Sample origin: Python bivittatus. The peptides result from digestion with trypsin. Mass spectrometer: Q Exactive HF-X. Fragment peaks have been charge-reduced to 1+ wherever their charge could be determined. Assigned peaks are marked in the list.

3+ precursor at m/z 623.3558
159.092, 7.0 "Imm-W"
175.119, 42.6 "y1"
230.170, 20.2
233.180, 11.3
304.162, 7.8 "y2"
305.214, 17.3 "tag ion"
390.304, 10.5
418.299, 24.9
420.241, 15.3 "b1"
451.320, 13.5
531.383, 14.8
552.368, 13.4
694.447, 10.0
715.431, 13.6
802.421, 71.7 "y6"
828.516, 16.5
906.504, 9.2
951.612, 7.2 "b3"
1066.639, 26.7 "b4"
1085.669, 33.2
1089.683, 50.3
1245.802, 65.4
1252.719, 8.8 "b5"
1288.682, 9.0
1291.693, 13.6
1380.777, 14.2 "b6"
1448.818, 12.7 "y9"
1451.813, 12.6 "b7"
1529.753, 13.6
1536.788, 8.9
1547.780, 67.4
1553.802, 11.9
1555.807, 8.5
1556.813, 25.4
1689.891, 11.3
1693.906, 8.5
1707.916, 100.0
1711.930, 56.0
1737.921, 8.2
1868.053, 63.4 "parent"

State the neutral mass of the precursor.
Neutral mass: 1867.046 Da; formula: (m/z − 1.00728) × 3.

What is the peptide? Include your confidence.
(+304.21)-DVK(+304.21)DWQALER 99%

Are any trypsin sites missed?
The sequence shows 1: after K3.

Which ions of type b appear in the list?
b1, b3, b4, b5, b6 and b7.